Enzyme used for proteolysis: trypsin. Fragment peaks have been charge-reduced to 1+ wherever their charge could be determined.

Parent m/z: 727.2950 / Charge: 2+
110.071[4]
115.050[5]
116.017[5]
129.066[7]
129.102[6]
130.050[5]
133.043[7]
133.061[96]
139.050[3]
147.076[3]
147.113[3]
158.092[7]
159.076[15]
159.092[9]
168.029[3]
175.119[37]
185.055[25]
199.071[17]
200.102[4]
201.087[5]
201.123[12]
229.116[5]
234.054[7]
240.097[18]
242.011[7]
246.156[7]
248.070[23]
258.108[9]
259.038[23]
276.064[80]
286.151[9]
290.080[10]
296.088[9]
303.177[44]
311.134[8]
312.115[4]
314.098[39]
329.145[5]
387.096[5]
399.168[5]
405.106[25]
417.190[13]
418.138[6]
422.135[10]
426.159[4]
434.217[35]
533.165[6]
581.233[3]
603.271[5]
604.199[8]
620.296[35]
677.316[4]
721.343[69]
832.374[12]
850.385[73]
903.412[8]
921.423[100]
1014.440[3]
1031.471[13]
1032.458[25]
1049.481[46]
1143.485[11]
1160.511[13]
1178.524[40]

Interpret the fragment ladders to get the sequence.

Neutral precursor mass: 1452.575 Da, from m/z 727.2950 at charge 2+.

y fragments, read from the C-terminus, starting with one water and one proton (19.018):
y1 175.119: +156.101 = R
y2 246.156: +71.037 = A
y3 303.177: +57.021 = G
y4 434.217: +131.040 = M
y5 620.296: +186.079 = W
y6 721.343: +101.047 = T
y7 850.385: +129.042 = E
y8 921.423: +71.038 = A
y9 1049.481: +128.058 = Q
y10 1178.524: +129.043 = E
From the last y ion to the whole peptide (MH+): 275.06 = maybe C(+57.02) + D; order not shown

b series (read from the N-terminus; start 1.007, a proton):
b2 276.064: +275.057 = maybe C(+57.02) + D; order not shown
b3 405.106: +129.042 = E
b4 533.165: +128.059 = Q
b5 604.199: +71.034 = A

Sequence with mass gaps: <275.057>EQAETWMGAR.

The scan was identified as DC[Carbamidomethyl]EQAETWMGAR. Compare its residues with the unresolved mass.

275.057 = DC[Carbamidomethyl] (calculated 275.058)
The whole peptide comes to 1452.576 Da, against 1452.575 measured.

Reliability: 99%
Assignments: y8 at 921.423; b2 at 276.064; y7 at 850.385; y6 at 721.343; y9 at 1049.481; y3 at 303.177; y10 at 1178.524; y1 at 175.119; y5 at 620.296; y4 at 434.217; b3 at 405.106; y9-NH3 at 1032.458; a2 at 248.070; EQ-H2O internal at 240.097; y9-H2O at 1031.471; y10-H2O at 1160.511; y4-NH3 at 417.190; y7-H2O at 832.374; C[Carbamidomethyl]E internal at 290.080; EQ internal at 258.108; y3-NH3 at 286.151; W immonium at 159.092; EQA-H2O internal at 311.134; b5 at 604.199; y8-H2O at 903.412; C(cam) immonium at 133.043; GA internal at 129.066; y2 at 246.156; y1-NH3 at 158.092; b4 at 533.165; C[Carbamidomethyl]EQ internal at 418.138; b3-H2O at 387.096; AE internal at 201.087; EQA internal at 329.145; y5-NH3 at 603.271; QA internal at 200.102